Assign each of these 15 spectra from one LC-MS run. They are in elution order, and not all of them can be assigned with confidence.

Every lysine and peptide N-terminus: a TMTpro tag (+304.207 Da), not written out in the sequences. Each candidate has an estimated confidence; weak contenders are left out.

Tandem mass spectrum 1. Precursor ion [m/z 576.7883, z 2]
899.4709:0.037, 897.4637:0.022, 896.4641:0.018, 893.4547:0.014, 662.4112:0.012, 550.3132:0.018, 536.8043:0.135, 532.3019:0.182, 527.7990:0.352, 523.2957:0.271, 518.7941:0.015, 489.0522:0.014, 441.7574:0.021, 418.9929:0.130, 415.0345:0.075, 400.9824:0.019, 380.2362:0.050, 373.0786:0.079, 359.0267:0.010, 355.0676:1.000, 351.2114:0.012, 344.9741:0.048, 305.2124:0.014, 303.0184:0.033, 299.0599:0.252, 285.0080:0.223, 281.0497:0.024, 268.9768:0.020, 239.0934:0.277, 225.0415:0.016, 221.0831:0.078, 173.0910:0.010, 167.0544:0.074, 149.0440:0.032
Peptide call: SGT[Phospho]PPRPG (less likely); alternatively S[Phospho]GTPPRPG (less likely)
These differ only in where the modification sits.
Annotation, taking the likeliest candidate: y2 173.0910, whole tag 305.2124, internal PPR 351.2114, b6-H3PO4++ 441.7574, y5 523.2957, precursor-H3PO4++ 527.7990, b3-H3PO4 532.3019

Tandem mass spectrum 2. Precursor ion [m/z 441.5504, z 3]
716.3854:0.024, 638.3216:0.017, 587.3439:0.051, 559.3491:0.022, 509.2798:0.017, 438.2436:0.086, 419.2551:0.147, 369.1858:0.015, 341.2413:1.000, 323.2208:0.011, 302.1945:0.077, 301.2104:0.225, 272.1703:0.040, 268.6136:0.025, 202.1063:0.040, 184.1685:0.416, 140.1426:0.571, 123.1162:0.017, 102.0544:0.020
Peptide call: GGPAEAPS[Phospho]PR (highly likely)
Annotation: immonium E 102.0544, y4++ 268.6136, y2 272.1703, b2 419.2551, y4-H3PO4 438.2436, y5-H3PO4 509.2798, a4 559.3491, b4 587.3439, y6-H3PO4 638.3216, b5 716.3854

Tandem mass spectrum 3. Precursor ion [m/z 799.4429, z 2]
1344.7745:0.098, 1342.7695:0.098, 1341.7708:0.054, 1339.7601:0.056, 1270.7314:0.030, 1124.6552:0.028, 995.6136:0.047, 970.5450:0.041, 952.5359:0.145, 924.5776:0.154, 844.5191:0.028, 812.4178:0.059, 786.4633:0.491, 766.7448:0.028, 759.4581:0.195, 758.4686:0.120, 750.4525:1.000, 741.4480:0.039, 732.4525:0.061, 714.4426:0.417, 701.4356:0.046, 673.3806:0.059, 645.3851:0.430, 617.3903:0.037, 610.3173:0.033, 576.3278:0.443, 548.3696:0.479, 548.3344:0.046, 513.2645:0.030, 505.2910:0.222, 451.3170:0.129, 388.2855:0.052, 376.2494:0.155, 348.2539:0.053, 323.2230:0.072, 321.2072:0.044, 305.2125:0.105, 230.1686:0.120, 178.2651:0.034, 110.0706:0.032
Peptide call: AEAPLPS[Phospho]PK (almost certain)
Annotation: whole tag 305.2125, a1 348.2539, b1 376.2494, y1 451.3170, b2 505.2910, a3 548.3344, y2 548.3696, b3 576.3278, y3-H3PO4 617.3903, a4 645.3851, b4 673.3806, y4-H3PO4 714.4426, precursor-H3PO4++ 750.4525, a5 758.4686, b5 786.4633, y4 812.4178, y6-H3PO4 924.5776, b7-H3PO4 952.5359, y7-H3PO4 995.6136, y8-H3PO4 1124.6552

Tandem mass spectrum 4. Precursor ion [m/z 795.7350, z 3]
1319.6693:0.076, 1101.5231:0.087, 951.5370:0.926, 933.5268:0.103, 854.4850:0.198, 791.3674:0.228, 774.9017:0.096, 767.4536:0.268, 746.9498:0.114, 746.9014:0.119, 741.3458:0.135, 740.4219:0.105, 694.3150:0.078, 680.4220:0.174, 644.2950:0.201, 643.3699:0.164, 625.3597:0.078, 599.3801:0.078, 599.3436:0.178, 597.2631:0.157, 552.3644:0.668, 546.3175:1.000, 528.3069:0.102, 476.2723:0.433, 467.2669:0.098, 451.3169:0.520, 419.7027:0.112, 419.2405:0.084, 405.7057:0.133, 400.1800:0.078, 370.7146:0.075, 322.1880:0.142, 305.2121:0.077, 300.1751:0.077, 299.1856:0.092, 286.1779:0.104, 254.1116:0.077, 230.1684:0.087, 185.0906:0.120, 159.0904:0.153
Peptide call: GTT[Phospho]PPPPSWEPSSQTK (more likely than not); alternatively GT[Phospho]TPPPPSWEPSSQTK (less likely)
These differ only in where the modification sits.
Annotation, taking the likeliest candidate: immonium W 159.0904, internal PS 185.0906, whole tag 305.2121, internal PSSQ 400.1800, y1 451.3169, y6-H2O++ 467.2669, y6++ 476.2723, b3-H3PO4 546.3175, y2 552.3644, internal PPSWE 597.2631, b4-H3PO4 643.3699, b3 644.2950, y3 680.4220, internal PPPSWE 694.3150, b5-H3PO4 740.4219, b4 741.3458, y4 767.4536, y5 854.4850, y6-H2O 933.5268, y6 951.5370, b8-H2O 1101.5231

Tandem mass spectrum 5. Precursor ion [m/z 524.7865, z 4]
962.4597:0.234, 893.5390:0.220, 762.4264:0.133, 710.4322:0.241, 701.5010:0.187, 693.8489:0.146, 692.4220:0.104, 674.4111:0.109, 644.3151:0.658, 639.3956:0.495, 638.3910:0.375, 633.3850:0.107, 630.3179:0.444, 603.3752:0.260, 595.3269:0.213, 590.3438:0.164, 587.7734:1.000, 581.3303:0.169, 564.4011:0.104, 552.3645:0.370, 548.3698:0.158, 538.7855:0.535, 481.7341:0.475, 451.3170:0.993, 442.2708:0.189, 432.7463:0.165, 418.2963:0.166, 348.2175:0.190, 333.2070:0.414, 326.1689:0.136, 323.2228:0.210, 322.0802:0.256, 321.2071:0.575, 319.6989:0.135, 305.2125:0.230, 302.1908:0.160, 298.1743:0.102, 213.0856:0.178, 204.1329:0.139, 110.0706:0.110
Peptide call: HLT[Phospho]PEPDIVASTK (almost certain)
Annotation: immonium H 110.0706, internal PD 213.0856, whole tag 305.2125, b3-H3PO4++ 319.6989, internal PDI 326.1689, b5-H3PO4++ 432.7463, b1 442.2708, y1 451.3170, b5++ 481.7341, b7-H3PO4++ 538.7855, y2 552.3645, b7++ 587.7734, b8-H3PO4++ 595.3269, b3-H3PO4 638.3910, y3 639.3956, b8++ 644.3151, y4-H2O 692.4220, b9++ 693.8489, y4 710.4322, b5 962.4597

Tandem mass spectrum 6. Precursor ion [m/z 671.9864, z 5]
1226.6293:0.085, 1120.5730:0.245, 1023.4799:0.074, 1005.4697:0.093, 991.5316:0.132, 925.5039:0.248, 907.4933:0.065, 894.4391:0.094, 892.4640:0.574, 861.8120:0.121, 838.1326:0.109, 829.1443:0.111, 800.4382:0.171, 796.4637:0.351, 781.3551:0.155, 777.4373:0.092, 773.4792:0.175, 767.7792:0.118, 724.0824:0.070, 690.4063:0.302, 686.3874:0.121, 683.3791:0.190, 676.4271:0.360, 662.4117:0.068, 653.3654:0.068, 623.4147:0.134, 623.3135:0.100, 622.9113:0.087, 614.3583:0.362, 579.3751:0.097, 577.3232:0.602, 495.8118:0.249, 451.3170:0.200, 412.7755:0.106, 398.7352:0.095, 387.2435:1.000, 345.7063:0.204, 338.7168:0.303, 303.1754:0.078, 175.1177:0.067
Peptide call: SKPS[Phospho]PPKDQVLGDGIAPPQK (highly likely)
Annotation: y3++ 338.7168, y4++ 387.2435, b2++ 412.7755, y1 451.3170, b4-H3PO4++ 495.8118, y2 579.3751, b9+++ 653.3654, y3 676.4271, b10+++ 686.3874, b11+++ 724.0824, y4 773.4792, b14+++ 800.4382, b15+++ 838.1326, b16+++ 861.8120

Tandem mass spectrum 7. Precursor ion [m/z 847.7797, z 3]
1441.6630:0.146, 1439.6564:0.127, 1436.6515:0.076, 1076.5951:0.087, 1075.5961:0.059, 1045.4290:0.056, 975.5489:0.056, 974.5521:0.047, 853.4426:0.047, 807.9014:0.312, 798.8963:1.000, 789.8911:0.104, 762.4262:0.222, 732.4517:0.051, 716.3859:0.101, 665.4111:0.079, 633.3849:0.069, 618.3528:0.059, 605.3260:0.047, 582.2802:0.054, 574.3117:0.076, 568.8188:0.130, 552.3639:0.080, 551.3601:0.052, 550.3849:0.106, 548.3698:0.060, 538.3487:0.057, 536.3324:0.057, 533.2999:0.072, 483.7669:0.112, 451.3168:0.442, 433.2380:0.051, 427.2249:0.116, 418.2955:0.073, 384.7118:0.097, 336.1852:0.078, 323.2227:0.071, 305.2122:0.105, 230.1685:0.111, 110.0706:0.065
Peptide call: LSQVNGATPVS[Phospho]PIEPESK (more likely than not)
Annotation: whole tag 305.2122, b1 418.2955, y1 451.3168, y2 538.3487, b3 633.3849, b4 732.4517, b7 974.5521, b7 iso1 975.5489, b8 1075.5961

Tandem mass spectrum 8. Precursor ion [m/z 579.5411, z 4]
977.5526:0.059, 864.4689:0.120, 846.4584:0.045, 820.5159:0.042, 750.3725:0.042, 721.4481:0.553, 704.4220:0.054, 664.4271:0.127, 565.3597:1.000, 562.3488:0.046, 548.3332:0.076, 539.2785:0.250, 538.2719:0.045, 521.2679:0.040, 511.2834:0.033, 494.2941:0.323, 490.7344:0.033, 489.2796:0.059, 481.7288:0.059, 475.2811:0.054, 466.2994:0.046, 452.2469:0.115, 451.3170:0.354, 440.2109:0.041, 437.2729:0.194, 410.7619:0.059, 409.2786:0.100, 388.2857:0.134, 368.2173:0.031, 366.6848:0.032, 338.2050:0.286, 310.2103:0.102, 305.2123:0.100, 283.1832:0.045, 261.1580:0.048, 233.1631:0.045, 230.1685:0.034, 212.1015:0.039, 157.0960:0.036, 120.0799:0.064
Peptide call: M[Oxidation]SPNETLFLES[Phospho]TNK (more likely than not); alternatively M[Oxidation]SPNETLFLEST[Phospho]NK (less likely)
These differ only in where the modification sits.
Annotation, taking the likeliest candidate: immonium F 120.0799, internal PN 212.1015, internal LF-CO 233.1631, internal LF 261.1580, y2++ 283.1832, whole tag 305.2123, y4-H3PO4++ 368.2173, y1 451.3170, b1 452.2469, b2-CH4SO 475.2811, y5++ 481.7288, y6-H3PO4++ 489.2796, a2 511.2834, b2-H2O 521.2679, y6++ 538.2719, b2 539.2785, y2-NH3 548.3332, y2 565.3597, b4 750.3725, y5-H3PO4 864.4689, y6-H3PO4 977.5526

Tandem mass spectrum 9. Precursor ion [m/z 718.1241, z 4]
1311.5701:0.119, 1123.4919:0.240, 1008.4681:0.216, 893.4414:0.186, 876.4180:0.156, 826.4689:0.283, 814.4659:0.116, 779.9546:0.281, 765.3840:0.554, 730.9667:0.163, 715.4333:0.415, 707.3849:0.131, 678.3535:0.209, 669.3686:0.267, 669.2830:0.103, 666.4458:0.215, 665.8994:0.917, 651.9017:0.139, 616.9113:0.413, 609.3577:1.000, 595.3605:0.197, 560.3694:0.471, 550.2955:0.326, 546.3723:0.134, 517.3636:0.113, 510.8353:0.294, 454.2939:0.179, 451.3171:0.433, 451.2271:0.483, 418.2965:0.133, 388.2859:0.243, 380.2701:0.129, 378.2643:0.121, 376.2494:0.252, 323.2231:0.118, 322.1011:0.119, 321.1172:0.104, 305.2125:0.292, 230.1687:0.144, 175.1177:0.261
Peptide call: KTS[Phospho]LVIVESTDDQSQVFER (more likely than not); alternatively KT[Phospho]SLVIVESTDDQSQVFER (less likely)
These differ only in where the modification sits.
Annotation, taking the likeliest candidate: y1 175.1177, whole tag 305.2125, y3 451.2271, b3-H3PO4++ 454.2939, b4-H3PO4++ 510.8353, y4 550.2955, b5-H3PO4++ 560.3694, b5++ 609.3577, b6-H3PO4++ 616.9113, b6++ 665.8994, b7-H3PO4++ 666.4458, y5 678.3535, b7++ 715.4333, b8-H3PO4++ 730.9667, y6 765.3840, b8++ 779.9546, b9-H2O++ 814.4659, y15++ 876.4180, y7 893.4414, y8 1008.4681, y9 1123.4919, y11 1311.5701

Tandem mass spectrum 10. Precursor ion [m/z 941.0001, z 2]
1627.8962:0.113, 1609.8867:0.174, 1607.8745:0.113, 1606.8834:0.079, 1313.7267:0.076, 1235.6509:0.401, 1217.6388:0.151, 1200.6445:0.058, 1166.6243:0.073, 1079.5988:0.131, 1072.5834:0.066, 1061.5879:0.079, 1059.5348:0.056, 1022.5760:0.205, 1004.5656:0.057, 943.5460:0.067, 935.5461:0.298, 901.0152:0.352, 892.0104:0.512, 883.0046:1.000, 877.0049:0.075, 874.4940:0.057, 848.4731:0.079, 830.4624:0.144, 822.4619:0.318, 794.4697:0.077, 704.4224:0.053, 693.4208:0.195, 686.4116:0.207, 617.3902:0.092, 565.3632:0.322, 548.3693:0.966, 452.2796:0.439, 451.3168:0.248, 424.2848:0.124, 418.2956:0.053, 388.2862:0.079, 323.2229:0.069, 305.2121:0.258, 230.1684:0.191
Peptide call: FIQELSGSS[Phospho]PK (almost certain)
Annotation: whole tag 305.2121, a1 424.2848, y1 451.3168, b1 452.2796, y2 548.3693, b2 565.3632, y3-H3PO4 617.3902, b3 693.4208, y4-H3PO4 704.4224, a4 794.4697, b4 822.4619, y6-H3PO4 848.4731, precursor-H3PO4++ 892.0104, b5 935.5461, b6-H2O 1004.5656, b6 1022.5760, y7 1059.5348, b7-H2O 1061.5879, b7 1079.5988, b8 1166.6243, b9-H3PO4 1235.6509

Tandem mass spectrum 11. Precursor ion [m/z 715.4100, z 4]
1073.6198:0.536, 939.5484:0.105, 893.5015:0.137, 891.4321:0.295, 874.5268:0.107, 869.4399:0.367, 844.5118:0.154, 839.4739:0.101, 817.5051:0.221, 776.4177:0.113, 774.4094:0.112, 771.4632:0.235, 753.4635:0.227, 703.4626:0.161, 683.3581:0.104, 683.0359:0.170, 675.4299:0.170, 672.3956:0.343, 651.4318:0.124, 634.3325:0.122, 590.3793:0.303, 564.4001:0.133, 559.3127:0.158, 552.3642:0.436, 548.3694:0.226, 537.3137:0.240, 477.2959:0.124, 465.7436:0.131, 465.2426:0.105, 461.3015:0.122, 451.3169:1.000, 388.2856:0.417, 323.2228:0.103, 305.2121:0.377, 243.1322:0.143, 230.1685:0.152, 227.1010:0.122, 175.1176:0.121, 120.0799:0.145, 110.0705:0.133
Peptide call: QGS[Phospho]LVLEELKPGSGPNLK (highly likely)
Annotation: internal LE 243.1322, whole tag 305.2121, y1 451.3169, y8++ 537.3137, b3-H3PO4 559.3127, y2 564.4001, b4-H3PO4 672.3956, internal ELK 675.4299, y9++ 753.4635, b5-H3PO4 771.4632, b10-H3PO4++ 844.5118, b5 869.4399, y11++ 874.5268, b10++ 893.5015, y8 1073.6198

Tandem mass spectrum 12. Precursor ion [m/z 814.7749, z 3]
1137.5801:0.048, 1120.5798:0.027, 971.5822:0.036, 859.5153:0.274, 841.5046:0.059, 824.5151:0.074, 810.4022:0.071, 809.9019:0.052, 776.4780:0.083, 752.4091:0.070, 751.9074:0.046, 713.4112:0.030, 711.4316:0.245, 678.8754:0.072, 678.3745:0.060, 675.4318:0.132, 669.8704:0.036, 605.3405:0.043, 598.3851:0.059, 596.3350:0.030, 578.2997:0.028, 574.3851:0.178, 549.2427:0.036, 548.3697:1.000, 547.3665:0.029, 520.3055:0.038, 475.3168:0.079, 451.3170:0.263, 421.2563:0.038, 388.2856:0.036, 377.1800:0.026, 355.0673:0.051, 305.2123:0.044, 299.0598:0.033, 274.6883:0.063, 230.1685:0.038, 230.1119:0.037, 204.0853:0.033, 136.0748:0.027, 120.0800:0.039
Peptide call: GLVTTT[Phospho]PTSTQFLYPK (highly likely)
Annotation: immonium F 120.0800, immonium Y 136.0748, internal TQ 230.1119, y2++ 274.6883, whole tag 305.2123, internal TQF 377.1800, y1 451.3170, b2 475.3168, y2 548.3697, b3 574.3851, b4 675.4318, y3 711.4316, b5 776.4780, y4 824.5151, b6-H3PO4 859.5153, y5 971.5822, b8-H2O 1137.5801

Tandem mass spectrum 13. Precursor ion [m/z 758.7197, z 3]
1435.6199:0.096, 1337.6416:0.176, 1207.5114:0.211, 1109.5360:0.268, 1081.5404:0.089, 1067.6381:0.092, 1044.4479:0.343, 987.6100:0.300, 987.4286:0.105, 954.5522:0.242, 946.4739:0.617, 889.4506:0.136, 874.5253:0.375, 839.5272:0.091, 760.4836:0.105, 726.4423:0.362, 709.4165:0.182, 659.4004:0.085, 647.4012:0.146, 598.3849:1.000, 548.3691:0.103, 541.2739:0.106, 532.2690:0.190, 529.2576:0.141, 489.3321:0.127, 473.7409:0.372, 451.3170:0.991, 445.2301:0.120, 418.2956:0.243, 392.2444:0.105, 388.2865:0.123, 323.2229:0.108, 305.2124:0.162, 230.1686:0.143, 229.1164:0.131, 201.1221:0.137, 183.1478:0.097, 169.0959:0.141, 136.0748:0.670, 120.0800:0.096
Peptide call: LAS[Phospho]TDDGYIDLQFK (about even); alternatively LAST[Phospho]DDGYIDLQFK (about even)
These differ only in where the modification sits.
Annotation, taking the likeliest candidate: immonium F 120.0800, immonium Y 136.0748, internal ID-CO 201.1221, internal ID 229.1164, whole tag 305.2124, b1 418.2956, y1 451.3170, b2 489.3321, y2 598.3849, b4-H3PO4 659.4004, y3-NH3 709.4165, y3 726.4423, y4 839.5272, b6-H3PO4 889.4506, b7-H3PO4 946.4739, y5 954.5522, b6 987.4286, b7 1044.4479, y6 1067.6381, b8-H3PO4 1109.5360, b8 1207.5114, b10-H3PO4 1337.6416, b10 1435.6199

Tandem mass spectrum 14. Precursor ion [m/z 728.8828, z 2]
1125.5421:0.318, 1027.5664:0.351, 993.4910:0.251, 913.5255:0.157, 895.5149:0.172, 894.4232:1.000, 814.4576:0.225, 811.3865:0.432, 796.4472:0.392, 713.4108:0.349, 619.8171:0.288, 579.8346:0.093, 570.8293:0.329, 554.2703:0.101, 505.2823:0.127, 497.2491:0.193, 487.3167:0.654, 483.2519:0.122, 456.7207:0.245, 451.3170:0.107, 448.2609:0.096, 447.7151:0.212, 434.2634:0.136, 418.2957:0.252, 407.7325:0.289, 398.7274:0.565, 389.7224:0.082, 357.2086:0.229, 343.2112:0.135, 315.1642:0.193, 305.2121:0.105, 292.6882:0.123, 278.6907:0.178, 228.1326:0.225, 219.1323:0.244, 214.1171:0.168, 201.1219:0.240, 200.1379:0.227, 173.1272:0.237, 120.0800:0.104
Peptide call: IS[Phospho]PETVNLSI (almost certain)
Annotation: internal NL-CO 200.1379, y2-H2O 201.1219, internal VN 214.1171, y2 219.1323, internal NL 228.1326, whole tag 305.2121, internal TVN 315.1642, b1 418.2957, b2-H3PO4 487.3167, b4-H3PO4 713.4108, b4 811.3865, b5-H3PO4 814.4576, b5-H2O 894.4232, b6-H3PO4 913.5255, b6-H2O 993.4910, b7-H3PO4 1027.5664, b7 1125.5421

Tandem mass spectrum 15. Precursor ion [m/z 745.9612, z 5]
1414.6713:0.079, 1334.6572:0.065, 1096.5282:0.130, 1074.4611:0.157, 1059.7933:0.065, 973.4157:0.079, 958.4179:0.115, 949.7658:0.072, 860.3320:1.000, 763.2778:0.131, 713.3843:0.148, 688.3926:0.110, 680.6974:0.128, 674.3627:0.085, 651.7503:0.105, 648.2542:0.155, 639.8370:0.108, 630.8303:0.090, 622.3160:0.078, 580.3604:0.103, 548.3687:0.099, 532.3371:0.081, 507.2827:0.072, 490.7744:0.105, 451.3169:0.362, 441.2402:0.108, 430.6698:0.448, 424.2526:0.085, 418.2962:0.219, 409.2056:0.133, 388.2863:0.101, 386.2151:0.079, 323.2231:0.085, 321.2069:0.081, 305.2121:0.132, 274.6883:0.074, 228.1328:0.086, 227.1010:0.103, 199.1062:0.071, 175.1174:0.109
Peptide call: INSS[Phospho]PNVNTTASGVEDLNIIQVTIPDDDNER picked at isotope +1 (more likely than not); alternatively INS[Phospho]SPNVNTTASGVEDLNIIQVTIPDDDNER picked at isotope +1 (less likely)
These differ only in where the modification sits.
Annotation, taking the likeliest candidate: y1 175.1174, internal LN 228.1328, whole tag 305.2121, b1 418.2962, y7++ 430.6698, b2 532.3371, y5 648.2542, b4-H3PO4 688.3926, y6 763.2778, y7 860.3320, y8 973.4157, y9 1074.4611, b7 1096.5282, y12 1414.6713

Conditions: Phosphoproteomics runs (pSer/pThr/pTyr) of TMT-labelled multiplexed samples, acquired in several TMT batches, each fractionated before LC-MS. TMT-labelled peptides enriched for phosphopeptides (pS/pT/pY), fractionated, analysed by LC-MS with a 180 min gradient. Sample details: fraction: 7. The peptides come from proteins digested with trypsin. Fragmentation by HCD.